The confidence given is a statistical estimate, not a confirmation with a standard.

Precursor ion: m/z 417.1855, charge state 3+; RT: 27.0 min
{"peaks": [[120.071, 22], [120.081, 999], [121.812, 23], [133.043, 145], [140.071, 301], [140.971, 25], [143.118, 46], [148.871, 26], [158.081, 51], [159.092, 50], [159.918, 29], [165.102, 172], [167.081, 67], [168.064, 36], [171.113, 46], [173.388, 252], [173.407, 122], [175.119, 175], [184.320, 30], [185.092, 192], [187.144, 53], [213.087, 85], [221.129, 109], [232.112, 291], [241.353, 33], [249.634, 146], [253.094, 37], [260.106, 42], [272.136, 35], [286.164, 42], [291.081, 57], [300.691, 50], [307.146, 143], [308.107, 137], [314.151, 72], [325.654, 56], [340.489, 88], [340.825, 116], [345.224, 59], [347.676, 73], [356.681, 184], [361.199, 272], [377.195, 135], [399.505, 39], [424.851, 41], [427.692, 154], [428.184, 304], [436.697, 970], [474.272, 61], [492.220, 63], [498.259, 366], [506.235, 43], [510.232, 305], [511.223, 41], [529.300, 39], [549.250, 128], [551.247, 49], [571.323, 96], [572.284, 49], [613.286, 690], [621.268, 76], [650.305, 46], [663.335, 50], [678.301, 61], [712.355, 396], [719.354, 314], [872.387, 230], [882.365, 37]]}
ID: ETFC(cam)VDHWR (very high)
Mods: carbamidomethylation on C4 | Elemental formula: C55H76N16O16S | Theoretical neutral mass: 1248.5346 Da | Precursor error: +0.1 ppm | Bonds covered: 7 of 8 | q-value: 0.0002 | Protein: Isocitrate dehydrogenase [NADP] (icd1, A0A0D8FWG7) | Location: 423-431 | Measured neutral mass: 1248.535 Da | Peptide ends: one end was not made by the enzyme | Stretches of unproven order: E1-T2
Marked peaks: 120.081 F immonium | 133.043 C(cam) immonium | 159.092 W immonium | 175.119 y1 | 213.087 b2-18 | 232.112 internal C(cam)V-28 | 249.634 y3^2 | 253.094 internal DH | 260.106 internal C(cam)V | 307.146 y4^2 | 308.107 internal FC(cam) | 340.489 y7^3 | 347.676 y5-18^2 | 356.681 y5^2 | 361.199 y2 | 427.692 y6-18^2 | 428.184 y6-17^2 | 436.697 y6^2 | 498.259 y3 | 510.232 y7^2 | 613.286 y4 | 712.355 y5 | 872.387 y6

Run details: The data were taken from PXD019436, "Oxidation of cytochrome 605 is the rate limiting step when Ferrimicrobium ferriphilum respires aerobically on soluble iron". Origin (species): Ferrimicrobium acidiphilum DSM 19497. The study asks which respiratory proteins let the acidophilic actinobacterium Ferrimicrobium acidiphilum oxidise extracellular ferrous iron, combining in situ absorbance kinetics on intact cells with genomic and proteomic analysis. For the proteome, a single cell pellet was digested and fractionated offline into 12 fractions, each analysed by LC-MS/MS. Sample details: run type: fraction series; strain: DSM 19497; material: cells; fraction: basic reverse phase fraction 07. Digestion: trypsin. Instrument: Orbitrap Fusion (fragmentation by HCD).